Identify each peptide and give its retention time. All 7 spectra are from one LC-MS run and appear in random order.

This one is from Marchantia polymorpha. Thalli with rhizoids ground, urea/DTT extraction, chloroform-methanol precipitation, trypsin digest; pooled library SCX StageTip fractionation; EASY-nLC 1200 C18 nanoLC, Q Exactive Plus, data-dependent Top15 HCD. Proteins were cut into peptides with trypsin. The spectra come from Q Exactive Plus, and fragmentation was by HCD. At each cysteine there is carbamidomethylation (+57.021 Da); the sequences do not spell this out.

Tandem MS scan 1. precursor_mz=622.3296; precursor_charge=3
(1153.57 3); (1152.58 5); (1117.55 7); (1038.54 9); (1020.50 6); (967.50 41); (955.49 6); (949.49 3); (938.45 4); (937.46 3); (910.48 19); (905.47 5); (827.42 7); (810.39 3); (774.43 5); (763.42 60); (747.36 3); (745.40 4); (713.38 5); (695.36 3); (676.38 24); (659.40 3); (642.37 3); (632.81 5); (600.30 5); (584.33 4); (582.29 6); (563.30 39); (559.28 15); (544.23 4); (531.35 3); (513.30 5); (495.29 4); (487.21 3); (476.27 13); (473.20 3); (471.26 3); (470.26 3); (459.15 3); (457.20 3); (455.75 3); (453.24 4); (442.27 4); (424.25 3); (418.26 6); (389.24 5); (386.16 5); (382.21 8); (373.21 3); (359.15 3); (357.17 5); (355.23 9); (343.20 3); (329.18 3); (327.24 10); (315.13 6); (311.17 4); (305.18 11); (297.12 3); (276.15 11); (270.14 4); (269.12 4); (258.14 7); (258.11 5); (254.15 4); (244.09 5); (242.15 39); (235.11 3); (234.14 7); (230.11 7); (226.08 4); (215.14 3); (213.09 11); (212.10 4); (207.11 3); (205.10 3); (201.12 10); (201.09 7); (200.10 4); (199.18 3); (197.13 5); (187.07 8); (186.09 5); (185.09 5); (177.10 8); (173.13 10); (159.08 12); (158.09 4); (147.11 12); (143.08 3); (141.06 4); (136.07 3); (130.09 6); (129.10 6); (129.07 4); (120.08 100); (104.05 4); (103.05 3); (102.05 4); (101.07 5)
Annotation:
y1 +K 147.11
y2 +E 276.15
y3 +I 389.24
y4 +S 476.27
y5 +S 563.30
y6 +L 676.38
y7 +S 763.42
y7 2+ 382.21
y8 +F 910.48
y8 2+ 455.75
y9 +G 967.50
y10 +A 1038.54
y11 +N 1152.58
b2 +AG 129.07
b3 +L 242.15
b4 +L 355.23
b5 +S 442.27
b6 +A 513.30
b7 +A 584.33
b8 +E 713.38
b9 +N 827.42
b11 +AG 955.49
y1-H2O 129.10
y1-NH3 130.09
y2-H2O 258.14
y7-H2O 745.40
y7-H2O 2+ 373.21
y9-H2O 949.49
y15-NH3 2+ 747.36
b5-H2O 424.25
b6-H2O 495.29
b8-H2O 695.36
b9-NH3 810.39
b11-H2O 937.46
b11-NH3 938.45
a2 101.07
a4 327.24
int SA-H2O 141.06
int AA 143.08
int NA-CO 158.09
int SA 159.08
int LS-CO 173.13
int GF-CO 177.10
int NA 186.09
int AE 201.09
int LS 201.12
int GF 205.10
int FS-CO 207.11
int SAA-H2O 212.10
int EN-H2O 226.08
int SAA 230.11
int FS 235.11
int EN 244.09
int AEN-H2O 297.12
int AEN 315.13
int LSAA 343.20
int SAAE 359.15
int AAEN 386.16
E immonium 102.05
F immonium 120.08
Candidate sequences:
1. AGLLSAAENAGFSLSSIEK 99%
RT: 89.8 min

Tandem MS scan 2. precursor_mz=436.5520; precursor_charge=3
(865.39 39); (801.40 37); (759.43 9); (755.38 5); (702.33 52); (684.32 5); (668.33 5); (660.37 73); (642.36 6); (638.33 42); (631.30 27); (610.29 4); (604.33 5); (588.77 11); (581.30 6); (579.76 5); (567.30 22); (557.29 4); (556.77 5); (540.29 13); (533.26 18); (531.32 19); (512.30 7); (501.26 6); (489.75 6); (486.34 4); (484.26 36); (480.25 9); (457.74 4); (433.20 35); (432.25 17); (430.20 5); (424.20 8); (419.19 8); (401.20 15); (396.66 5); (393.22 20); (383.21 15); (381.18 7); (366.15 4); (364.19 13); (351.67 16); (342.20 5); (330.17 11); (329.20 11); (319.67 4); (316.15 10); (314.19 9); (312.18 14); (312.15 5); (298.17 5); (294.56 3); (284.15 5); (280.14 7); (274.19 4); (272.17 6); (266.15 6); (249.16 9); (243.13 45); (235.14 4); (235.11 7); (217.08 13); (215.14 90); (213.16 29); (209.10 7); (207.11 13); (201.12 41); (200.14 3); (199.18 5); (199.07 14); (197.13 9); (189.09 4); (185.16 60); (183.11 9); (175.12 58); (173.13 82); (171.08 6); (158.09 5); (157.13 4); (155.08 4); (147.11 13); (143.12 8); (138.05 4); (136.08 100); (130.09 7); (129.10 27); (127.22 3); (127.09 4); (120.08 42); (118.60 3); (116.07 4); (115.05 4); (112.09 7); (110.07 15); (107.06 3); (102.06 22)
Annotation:
y1 +R 175.12
y2 +H 312.18
y3 +A 383.21
y4 +T 484.26
y5 +M[Oxidation] 631.30
y5 2+ 316.15
y6 +A 702.33
y6 2+ 351.67
y7 +Y 865.39
y7 2+ 433.20
y8 2+ +L 489.75
y9 2+ +S 533.26
b2 +LE 243.13
b3 +S 330.17
y1-NH3 158.09
y5-CH4SO 567.30
y5-CH4SO 2+ 284.15
y6-CH4SO 638.33
y6-H2O 684.32
y6-CH4SO 2+ 319.67
y7-CH4SO 801.40
y7-CH4SO 2+ 401.20
y7-H2O 2+ 424.20
y8-CH4SO 2+ 457.74
y9-CH4SO 2+ 501.26
y10-H2O 2+ 588.77
a2 215.14
int SLY 364.19
E immonium 102.06
H immonium 110.07
R-NH3 immonium 112.09
Y immonium 136.08
Candidate sequences:
1. LESLYAM[Oxidation]TAHR 99%
RT: 39.4 min

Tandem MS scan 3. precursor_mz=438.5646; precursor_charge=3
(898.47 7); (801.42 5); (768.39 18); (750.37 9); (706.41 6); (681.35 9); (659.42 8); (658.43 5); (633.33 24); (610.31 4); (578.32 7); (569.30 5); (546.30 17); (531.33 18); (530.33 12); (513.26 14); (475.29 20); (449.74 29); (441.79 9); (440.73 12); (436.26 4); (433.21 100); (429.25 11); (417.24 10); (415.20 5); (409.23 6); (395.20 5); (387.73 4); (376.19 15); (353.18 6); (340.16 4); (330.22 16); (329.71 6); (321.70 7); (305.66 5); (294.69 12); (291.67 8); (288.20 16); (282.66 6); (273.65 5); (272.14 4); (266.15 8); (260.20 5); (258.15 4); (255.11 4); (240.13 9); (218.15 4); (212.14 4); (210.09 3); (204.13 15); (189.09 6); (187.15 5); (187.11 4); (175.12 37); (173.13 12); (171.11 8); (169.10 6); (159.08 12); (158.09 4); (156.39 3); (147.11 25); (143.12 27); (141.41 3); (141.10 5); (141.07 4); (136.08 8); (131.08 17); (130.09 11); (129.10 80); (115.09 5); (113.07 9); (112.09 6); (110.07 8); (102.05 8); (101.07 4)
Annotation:
y1 +R 175.12
y3 +SN 376.19
y4 +G 433.21
y5 +L 546.30
y5 2+ 273.65
y6 +S 633.33
y8 +PA 801.42
y9 +P 898.47
y9 2+ 449.74
b2 +GT 159.08
b5 +EKP 513.26
b6 +P 610.31
b6 2+ 305.66
b7 +A 681.35
b8 +S 768.39
y1-NH3 158.09
y2-NH3 272.14
y4-H2O 415.20
y9-H2O 2+ 440.73
y11-H2O 2+ 569.30
b2-H2O 141.07
b8-H2O 750.37
a2 131.08
int PA-CO 141.10
int LG-CO 143.12
int PA 169.10
int LG 171.11
int EK-H2O 240.13
int EK 258.15
int PPA 266.15
int PPAS 353.18
E immonium 102.05
R-NH3 immonium 112.09
Candidate sequences:
1. GTEKPPASLGSNR 99%
RT: 22.2 min

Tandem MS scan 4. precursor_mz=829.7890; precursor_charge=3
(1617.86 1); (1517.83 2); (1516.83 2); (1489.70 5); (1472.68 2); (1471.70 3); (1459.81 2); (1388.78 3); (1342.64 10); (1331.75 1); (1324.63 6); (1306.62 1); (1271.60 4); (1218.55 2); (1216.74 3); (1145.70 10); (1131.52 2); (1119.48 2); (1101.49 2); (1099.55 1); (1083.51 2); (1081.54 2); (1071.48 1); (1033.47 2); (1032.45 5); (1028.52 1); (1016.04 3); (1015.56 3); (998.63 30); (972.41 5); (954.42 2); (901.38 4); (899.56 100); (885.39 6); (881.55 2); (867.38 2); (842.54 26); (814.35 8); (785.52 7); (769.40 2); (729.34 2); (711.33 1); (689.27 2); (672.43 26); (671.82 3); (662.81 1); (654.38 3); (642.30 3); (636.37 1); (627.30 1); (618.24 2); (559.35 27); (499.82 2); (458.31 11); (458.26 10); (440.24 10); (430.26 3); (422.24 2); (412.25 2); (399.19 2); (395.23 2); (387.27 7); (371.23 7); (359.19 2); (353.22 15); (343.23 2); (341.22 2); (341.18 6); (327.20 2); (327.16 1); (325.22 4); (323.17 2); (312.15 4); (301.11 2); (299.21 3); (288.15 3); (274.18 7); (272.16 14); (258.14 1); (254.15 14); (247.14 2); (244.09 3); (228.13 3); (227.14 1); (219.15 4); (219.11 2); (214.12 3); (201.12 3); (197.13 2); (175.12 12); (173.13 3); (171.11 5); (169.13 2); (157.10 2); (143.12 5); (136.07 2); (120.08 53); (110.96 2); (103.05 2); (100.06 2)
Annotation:
y1 +R 175.12
y2 +V 274.18
y3 +L 387.27
y4 +A 458.31
y5 +T 559.35
y6 +L 672.43
y7 +L 785.52
y8 +G 842.54
y9 +G 899.56
y10 +V 998.63
y10 2+ 499.82
y11 +F 1145.70
y12 +A 1216.74
y14 +GD 1388.78
y15 +A 1459.81
y16 +G 1516.83
b2 +GL 171.11
b3 +T 272.16
b4 +V 371.23
b5 +S 458.26
b7 +PV 654.38
b8 +D 769.40
b11 +TTG 1028.52
b12 +A 1099.55
b14 +GD 1271.60
b15 +A 1342.64
b16 +F 1489.70
y9-H2O 881.55
b3-H2O 254.15
b4-H2O 353.22
b5-H2O 440.24
b12-H2O 1081.54
b15-H2O 1324.63
b16-H2O 1471.70
a2 143.12
a4 343.23
a5 430.26
int VG 157.10
int PV-CO 169.13
int TV-CO 173.13
int PV 197.13
int TV 201.12
int VGG 214.12
int AF 219.11
int FV-CO 219.15
int GGL 228.13
int AGD 244.09
int FV 247.14
int TVS 288.15
int GAGD 301.11
int PVD 312.15
int VGGL 327.20
int GGLL 341.22
int SPVD 399.19
F immonium 120.08
y16 isotope 1517.83
Candidate sequences:
1. GLTVSPVDTTGAGDAFVGGLLTALVR 99%
RT: 99.8 min

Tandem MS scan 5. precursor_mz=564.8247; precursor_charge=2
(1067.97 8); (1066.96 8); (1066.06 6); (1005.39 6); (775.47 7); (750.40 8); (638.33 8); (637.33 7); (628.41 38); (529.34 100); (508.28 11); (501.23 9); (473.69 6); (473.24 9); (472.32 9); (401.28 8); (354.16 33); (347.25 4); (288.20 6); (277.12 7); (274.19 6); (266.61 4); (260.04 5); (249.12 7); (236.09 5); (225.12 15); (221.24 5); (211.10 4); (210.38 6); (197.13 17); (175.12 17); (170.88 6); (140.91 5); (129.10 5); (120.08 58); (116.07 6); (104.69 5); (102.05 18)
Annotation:
y1 +R 175.12
y2 +L 288.20
y3 +L 401.28
y4 +A 472.32
y5 +G 529.34
y6 +V 628.41
y7 +F 775.47
b2 +[Gln->pyro-Glu]-QL 225.12
b3 +E 354.16
b4 +F 501.23
a2 197.13
a4 473.24
int EF-CO 249.12
int EF 277.12
E immonium 102.05
F immonium 120.08
Candidate sequences:
1. [Gln->pyro-Glu]-QLEFVGALLR 99%
RT: 99.8 min

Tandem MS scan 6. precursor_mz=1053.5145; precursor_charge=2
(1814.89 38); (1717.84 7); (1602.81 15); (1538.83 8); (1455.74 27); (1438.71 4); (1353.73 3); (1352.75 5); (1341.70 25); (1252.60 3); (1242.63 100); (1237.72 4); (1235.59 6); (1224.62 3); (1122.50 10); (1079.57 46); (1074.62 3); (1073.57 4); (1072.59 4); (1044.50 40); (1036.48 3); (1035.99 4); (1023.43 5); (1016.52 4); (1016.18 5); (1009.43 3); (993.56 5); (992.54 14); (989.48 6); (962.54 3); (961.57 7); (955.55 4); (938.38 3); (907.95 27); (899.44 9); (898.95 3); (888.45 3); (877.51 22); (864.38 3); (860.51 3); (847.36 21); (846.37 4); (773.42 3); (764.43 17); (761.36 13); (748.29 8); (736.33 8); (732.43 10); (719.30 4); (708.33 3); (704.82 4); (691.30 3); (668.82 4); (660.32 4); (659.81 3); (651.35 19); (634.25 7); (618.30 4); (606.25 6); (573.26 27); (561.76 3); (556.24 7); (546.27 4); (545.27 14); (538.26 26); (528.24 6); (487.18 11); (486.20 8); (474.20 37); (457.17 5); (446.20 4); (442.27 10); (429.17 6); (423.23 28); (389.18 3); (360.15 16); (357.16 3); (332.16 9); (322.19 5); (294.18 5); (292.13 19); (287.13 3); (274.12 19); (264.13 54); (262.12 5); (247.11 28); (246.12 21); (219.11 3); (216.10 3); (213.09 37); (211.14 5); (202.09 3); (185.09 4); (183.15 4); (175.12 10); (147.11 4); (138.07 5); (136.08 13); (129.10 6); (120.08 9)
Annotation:
y1 +R 175.12
y2 +F 322.19
y3 +T 423.23
y4 +D 538.26
y5 +I 651.35
y6 +L 764.43
y7 +L 877.51
y8 +D 992.54
y9 +S 1079.57
y10 +Y 1242.63
y11 +V 1341.70
y12 +N 1455.74
y13 +F 1602.81
y14 +D 1717.84
y15 +P 1814.89
y15 2+ 907.95
y16 2+ +Y 989.48
b2 +QY 292.13
b3 +P 389.18
b7 864.38
y10-H2O 1224.62
y12-NH3 1438.71
y15-H2O 2+ 898.95
y15-NH3 2+ 899.44
b2-H2O 274.12
b4-H2O 486.20
b4-NH3 487.18
b5-NH3 634.25
b6-NH3 748.29
b7-H2O 846.37
b7-NH3 847.36
a2 264.13
parent-H2O 2+ 1044.50
int PD-CO 185.09
int PD 213.09
int FN 262.12
int PDF 360.15
int PDFN 474.20
int PDFNV 573.26
int PDFNVY 736.33
F immonium 120.08
Y immonium 136.08
Candidate sequences:
1. QYPDFNVYSDLLIDTFR 99%
RT: 98.3 min

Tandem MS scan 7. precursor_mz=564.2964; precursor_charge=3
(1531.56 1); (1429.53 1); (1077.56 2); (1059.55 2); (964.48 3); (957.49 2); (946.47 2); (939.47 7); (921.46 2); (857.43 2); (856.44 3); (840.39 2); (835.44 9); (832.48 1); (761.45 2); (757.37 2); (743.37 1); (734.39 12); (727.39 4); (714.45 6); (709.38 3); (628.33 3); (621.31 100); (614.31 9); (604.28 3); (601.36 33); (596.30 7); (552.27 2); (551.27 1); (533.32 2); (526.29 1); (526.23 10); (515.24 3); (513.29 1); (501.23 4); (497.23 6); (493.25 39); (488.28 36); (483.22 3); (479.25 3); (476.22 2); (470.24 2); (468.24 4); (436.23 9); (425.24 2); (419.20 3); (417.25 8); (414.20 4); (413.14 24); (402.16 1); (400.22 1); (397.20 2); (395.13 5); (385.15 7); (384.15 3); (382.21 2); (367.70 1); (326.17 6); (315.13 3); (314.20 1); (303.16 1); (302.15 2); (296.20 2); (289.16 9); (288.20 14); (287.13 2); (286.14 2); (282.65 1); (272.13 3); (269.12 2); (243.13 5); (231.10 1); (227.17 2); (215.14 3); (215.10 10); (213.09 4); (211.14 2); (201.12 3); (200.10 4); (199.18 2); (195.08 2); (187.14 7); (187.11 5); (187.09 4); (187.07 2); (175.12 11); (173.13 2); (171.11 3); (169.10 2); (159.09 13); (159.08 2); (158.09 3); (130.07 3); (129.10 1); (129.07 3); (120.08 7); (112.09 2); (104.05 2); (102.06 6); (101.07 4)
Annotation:
y1 +R 175.12
y3 +GG 289.16
y4 +F 436.23
y5 +G 493.25
y6 2+ +A 282.65
y7 +G 621.31
y8 +L 734.39
y8 2+ 367.70
y9 +T 835.44
y10 +E 964.48
y11 +L 1077.56
b2 +VD 215.10
b3 +A 286.14
b4 +Q 414.20
b5 +S 501.23
b6 +I 614.31
b7 +L 727.39
b8 +E 856.44
b9 +T 957.49
y1-NH3 158.09
y3-NH3 272.13
y4-NH3 419.20
y5-NH3 476.22
y7-NH3 604.28
y10-H2O 946.47
y11-H2O 1059.55
b5-H2O 483.22
b6-H2O 596.30
b9-H2O 939.47
a2 187.11
int GA 129.07
int LG 171.11
int SI-CO 173.13
int DA 187.07
int TL-CO 187.14
int IL-CO 199.18
int AQ 200.10
int SI 201.12
int ET-H2O 213.09
int TL 215.14
int IL 227.17
int ET 231.10
int LE 243.13
int AQS-H2O 269.12
int AQS 287.13
int SIL-H2O 296.20
int SIL 314.20
int DAQ 315.13
int AQSI 400.22
int DAQS 402.16
Q immonium 101.07
E immonium 102.06
R-NH3 immonium 112.09
F immonium 120.08
Candidate sequences:
1. VDAQSILETLGAGFGGR 99%
RT: 96.8 min